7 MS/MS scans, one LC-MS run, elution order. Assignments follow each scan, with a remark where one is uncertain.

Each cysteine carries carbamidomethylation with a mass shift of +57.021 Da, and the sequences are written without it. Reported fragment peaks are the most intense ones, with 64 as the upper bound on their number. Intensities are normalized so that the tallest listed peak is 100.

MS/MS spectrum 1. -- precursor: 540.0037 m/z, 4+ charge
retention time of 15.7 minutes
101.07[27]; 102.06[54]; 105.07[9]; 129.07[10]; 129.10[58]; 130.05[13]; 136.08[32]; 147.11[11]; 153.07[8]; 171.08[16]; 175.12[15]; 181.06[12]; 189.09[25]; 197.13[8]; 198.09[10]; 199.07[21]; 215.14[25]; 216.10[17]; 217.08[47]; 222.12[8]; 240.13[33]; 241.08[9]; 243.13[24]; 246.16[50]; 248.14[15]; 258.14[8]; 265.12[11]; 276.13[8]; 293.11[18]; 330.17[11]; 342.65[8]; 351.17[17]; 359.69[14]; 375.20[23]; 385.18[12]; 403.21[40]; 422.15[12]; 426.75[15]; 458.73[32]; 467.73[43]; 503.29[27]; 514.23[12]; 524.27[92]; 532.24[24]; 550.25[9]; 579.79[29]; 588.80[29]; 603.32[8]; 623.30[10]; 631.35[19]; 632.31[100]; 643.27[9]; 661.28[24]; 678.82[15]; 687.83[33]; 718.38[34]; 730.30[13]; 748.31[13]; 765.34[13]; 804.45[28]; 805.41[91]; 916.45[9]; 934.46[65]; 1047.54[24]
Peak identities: imm(Q) (101.07), a1 (102.06), imm(Y) (136.08), y1 (175.12), internal ES-CO (189.09), internal SQ-H2O (198.09), internal ES-H2O (199.07), internal EL-CO (215.14), internal SQ (216.10), internal ES (217.08), y6+++ (240.13), internal EL (243.13), y2 (246.16), b2 (258.14), internal YE-CO (265.12), internal YE (293.11), internal SEL (330.17), y6++ (359.69), y3 (375.20), y7++ (403.21), internal YEE (422.15), y8-H2O++ (458.73), y8++ (467.73), y4 (503.29), y9++ (524.27), b4-H2O (532.24), b4 (550.25), y10-H2O++ (579.79), y10++ (588.80), y11-H2O++ (623.30), y5 (631.35), y11++ (632.31), b5-H2O (661.28), y12-NH3++ (687.83), y6 (718.38), b6-H2O (748.31), y7 (805.41), y8-H2O (916.45), y8 (934.46), y9 (1047.54)
Likeliest peptide: Q[+0.9840]KYEESQSELESSQKEAR, probability 98%
Theoretical neutral mass: 2155.9869 Da | Precursor mass error: -0.6 ppm | Explained intensity: 79%

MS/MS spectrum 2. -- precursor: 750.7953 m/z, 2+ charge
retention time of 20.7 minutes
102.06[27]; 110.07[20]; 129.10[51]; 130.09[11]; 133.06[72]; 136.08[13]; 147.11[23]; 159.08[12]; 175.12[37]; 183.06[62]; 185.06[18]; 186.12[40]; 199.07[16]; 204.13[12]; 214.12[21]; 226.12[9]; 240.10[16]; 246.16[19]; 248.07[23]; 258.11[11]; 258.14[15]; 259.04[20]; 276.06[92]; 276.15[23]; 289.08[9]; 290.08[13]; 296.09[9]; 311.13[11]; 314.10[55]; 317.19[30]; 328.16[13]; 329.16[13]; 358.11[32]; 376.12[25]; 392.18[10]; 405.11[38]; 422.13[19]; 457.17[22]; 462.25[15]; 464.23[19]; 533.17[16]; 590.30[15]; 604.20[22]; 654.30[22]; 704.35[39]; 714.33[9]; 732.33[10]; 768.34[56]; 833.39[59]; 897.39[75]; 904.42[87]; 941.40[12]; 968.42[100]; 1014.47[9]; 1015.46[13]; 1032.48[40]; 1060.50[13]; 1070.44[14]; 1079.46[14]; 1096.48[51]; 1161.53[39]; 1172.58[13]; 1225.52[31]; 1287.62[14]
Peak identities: imm(E) (102.06), y1 (175.12), y2 (246.16), a2 (248.07), b2 (276.06), y3 (317.19), b3 (405.11), y4 (464.23), b4 (533.17), y5-CH4SO (590.30), b5 (604.20), y5 (654.30), y6-CH4SO (704.35), y6 (768.34), y7-CH4SO (833.39), y7 (897.39), y8-CH4SO (904.42), y8 (968.42), y9-CH4SO (1032.48), y9-NH3 (1079.46), y9 (1096.48), y10-CH4SO (1161.53), y10 (1225.52)
Likeliest peptide: DCEQAENW[+3.9949]M[+15.9949]AAR, probability 90%
Theoretical neutral mass: 1499.5769 Da | Precursor mass error: -0.6 ppm | Explained intensity: 54%

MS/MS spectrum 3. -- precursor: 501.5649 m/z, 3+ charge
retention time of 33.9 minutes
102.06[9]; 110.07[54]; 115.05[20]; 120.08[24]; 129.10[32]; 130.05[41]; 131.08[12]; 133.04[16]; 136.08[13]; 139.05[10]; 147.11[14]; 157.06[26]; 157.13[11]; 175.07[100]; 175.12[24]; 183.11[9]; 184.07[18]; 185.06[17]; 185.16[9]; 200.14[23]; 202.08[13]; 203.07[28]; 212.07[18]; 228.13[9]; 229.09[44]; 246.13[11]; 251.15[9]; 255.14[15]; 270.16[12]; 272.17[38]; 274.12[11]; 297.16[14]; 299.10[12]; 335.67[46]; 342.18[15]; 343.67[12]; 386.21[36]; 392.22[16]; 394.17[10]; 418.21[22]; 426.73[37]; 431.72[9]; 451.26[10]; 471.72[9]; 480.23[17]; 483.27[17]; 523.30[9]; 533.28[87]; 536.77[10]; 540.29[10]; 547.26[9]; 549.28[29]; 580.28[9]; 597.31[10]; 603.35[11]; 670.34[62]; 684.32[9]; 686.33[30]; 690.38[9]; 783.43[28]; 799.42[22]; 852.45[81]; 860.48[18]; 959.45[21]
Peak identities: imm(H) (110.07), imm(F) (120.08), imm(C(cam)) (133.04), a2 (175.07), y1 (175.12), b2-H2O (185.06), b2 (203.07), y2-NH3 (255.14), y2 (272.17), b3-H2O (299.10), internal NNL (342.18), y5++ (343.67), y3 (386.21), y7-NH3++ (471.72), y7++ (480.23), y4 (533.28), y8++ (536.77), y5 (686.33), y6 (799.42), y7 (959.45)
Likeliest peptide: DSNNLCLH[+15.9949]FNPR, probability 70% / another sequence or form, probability 30%

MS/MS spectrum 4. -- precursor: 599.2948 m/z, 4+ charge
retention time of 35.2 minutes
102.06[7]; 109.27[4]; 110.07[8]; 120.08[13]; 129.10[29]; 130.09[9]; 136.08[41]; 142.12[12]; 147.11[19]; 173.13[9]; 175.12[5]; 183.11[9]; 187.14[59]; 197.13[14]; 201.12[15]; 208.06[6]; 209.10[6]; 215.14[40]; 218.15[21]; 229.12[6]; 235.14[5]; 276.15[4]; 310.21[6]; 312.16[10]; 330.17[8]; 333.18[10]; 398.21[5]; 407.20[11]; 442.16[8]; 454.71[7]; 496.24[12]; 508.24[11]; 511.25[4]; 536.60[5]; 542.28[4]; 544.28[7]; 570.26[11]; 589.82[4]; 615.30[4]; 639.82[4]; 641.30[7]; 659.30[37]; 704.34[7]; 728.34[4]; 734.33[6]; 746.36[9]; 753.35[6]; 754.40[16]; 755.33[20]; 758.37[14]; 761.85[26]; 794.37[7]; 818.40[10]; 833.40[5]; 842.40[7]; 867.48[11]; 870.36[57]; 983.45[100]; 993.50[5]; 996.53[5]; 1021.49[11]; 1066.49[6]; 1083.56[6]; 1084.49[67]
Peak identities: imm(E) (102.06), imm(H) (110.07), y1-H2O (129.10), y1-NH3 (130.09), imm(Y) (136.08), y1 (147.11), y2-NH3 (201.12), b2 (209.10), y2 (218.15), y3 (333.18), internal YYD (442.16), b7++ (454.71), y4 (496.24), b12+++ (508.24), b8++ (511.25), b10++ (639.82), y5-H2O (641.30), y5 (659.30), b11++ (704.34), y6 (758.37), b12++ (761.85), b6 (794.37), b13++ (818.40), a8 (993.50), b8 (1021.49)
Likeliest peptide: AHRWQDNIKEEDIVYYDAK as its M+1 isotope, probability 99%
Theoretical neutral mass: 2392.1448 Da | Explained intensity: 36%

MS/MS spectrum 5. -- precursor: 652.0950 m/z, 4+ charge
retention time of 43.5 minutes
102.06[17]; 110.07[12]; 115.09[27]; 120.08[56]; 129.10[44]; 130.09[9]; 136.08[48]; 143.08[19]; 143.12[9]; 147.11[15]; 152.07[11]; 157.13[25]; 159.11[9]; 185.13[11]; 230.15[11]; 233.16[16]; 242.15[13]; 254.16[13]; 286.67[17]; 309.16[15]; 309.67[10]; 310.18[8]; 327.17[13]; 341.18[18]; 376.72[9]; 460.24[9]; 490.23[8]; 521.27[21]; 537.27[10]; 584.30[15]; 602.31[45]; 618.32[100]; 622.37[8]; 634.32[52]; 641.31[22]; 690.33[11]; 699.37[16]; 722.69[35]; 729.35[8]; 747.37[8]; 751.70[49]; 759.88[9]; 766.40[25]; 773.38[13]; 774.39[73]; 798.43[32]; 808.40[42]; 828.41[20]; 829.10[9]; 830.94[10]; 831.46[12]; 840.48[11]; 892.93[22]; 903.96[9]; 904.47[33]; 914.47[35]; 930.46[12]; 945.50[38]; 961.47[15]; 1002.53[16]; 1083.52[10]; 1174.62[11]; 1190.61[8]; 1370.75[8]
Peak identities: -
Likeliest peptide: no confident match

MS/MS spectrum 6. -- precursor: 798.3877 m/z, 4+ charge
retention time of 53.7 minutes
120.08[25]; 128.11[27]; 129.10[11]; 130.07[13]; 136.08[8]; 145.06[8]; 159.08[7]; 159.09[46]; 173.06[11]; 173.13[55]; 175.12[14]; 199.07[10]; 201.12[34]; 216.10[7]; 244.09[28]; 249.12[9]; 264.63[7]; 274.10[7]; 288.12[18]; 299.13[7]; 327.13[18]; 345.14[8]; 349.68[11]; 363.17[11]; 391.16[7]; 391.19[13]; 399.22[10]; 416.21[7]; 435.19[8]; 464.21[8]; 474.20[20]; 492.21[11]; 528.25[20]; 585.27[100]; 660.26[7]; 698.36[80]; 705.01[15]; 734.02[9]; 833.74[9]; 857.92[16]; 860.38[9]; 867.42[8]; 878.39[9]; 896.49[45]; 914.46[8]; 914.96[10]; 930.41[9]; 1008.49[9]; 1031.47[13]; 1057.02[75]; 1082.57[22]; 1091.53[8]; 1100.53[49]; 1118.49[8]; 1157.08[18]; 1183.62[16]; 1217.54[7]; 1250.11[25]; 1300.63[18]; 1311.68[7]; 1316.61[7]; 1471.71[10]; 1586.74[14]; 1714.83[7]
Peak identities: imm(F) (120.08), internal N[+0.9840]G-CO (145.06), internal TG (159.08), imm(W) (159.09), internal N[+0.9840]G (173.06), a2 (173.13), y1 (175.12), b2 (201.12), internal N[+0.9840]GA (244.09), internal FT (249.12), y4++ (264.63), internal TN[+0.9840]G (274.10), internal TGE (288.12), internal TN[+0.9840]GA (345.14), y6++ (349.68), internal N[+0.9840]GAF (391.16), y3 (391.19), y7++ (399.22), internal FTGE (435.19), y4 (528.25), y5 (585.27), y6 (698.36), y19+++ (705.01), y20+++ (734.02), y23+++ (833.74), y15++ (857.92), b9-H2O (860.38), y24+++ (867.42), b9 (878.39), y8 (896.49), y16++ (914.46), y16++ isotope (914.96), y18++ (1008.49), y19++ (1057.02), y9 (1082.57), y20-H2O++ (1091.53), y20++ (1100.53), y21++ (1157.08), y10 (1183.62), y23++ (1250.11), y24++ (1300.63), y12 (1311.68), y13 (1471.71), y14 (1586.74), y15 (1714.83)
Likeliest peptide: VTN[+0.9840]GAFTGEISPGMIKDCGATWVVLGHSER, probability 95%
Theoretical neutral mass: 3189.5223 Da | Precursor mass error: -0.2 ppm | Explained intensity: 82%

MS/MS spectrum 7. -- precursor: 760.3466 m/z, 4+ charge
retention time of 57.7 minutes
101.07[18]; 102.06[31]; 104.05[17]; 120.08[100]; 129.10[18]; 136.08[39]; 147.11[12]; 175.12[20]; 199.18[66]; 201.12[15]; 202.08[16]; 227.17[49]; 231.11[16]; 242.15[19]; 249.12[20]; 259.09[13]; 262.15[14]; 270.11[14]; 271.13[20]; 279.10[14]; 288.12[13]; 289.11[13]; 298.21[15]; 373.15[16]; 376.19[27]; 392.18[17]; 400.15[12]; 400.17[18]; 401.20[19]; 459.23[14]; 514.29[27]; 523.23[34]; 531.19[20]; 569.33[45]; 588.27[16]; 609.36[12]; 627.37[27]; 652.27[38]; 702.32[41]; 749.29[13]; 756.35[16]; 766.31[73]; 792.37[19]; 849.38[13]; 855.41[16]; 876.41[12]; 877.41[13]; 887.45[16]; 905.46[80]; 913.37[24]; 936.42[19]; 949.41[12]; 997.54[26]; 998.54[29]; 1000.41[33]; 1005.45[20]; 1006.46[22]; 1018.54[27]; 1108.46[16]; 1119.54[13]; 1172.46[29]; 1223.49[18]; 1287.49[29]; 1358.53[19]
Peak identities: imm(Q) (101.07), imm(E) (102.06), imm(M) (104.05), imm(F) (120.08), imm(Y) (136.08), y1 (175.12), a2 (199.18), internal SN (202.08), b2 (227.17), internal LQ (242.15), y2 (262.15), internal ASE-H2O (270.11), internal YD (279.10), internal ASE (288.12), internal SSN (289.11), b3 (298.21), y3 (376.19), internal IYD (392.18), internal LASE (401.20), y4-CH4SO (459.23), b5 (514.29), y4 (523.23), y5-CH4SO (588.27), b6-H2O (609.36), b6 (627.37), y5 (652.27), y6-CH4SO (702.32), y6-NH3 (749.29), y6 (766.31), y7-CH4SO (849.38), b8-H2O (887.45), b8 (905.46), y8-CH4SO (936.42), y8 (1000.41), b9 (1018.54), y10-CH4SO (1108.46), y10 (1172.46), y11-CH4SO (1223.49), y11 (1287.49), y12 (1358.53)
Likeliest peptide: LLASEIYDILQSSNMADGDSFNEM[+15.9949]NSR as its M+2 isotope, probability 98%
Theoretical neutral mass: 3035.3488 Da | Explained intensity: 71%

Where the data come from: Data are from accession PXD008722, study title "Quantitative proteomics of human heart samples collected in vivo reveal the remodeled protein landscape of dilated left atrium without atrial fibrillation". Sampled organism(s): Homo sapiens. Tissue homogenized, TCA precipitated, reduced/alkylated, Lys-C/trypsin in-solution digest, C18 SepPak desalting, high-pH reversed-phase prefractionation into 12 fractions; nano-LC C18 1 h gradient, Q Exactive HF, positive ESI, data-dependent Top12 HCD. Experimental condition: material: right atrium biopsy; clinical group: mitral valve regurgitation; fraction: 4. The protease used was trypsin. The fragments were produced by HCD.